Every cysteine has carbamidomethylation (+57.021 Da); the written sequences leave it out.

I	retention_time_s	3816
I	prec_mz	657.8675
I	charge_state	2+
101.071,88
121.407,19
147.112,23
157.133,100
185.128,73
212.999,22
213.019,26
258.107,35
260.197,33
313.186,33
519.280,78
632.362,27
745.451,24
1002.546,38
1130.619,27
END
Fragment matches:
101.071 Q immonium
147.112 y1
157.133 a2
185.128 b2
258.107 internal QE
260.197 y2
313.186 b3
519.280 y5
632.362 y6
745.451 y7
1002.546 y9
Best match: ALQEQIISGDIK (prob. 99%)
Formula: C57H99N15O20
Monoisotopic mass: 1313.7191 Da
Precursor mass error: +1.0 ppm
Share of listed intensity explained: 85%
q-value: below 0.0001
Precursor neutral mass: 1313.720 Da

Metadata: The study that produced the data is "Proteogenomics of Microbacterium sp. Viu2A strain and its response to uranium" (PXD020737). Species sampled: Microbacterium sp. The sample: strain: Viu2A. Peptides were produced with trypsin as the protease. Which instrument? Q Exactive HF.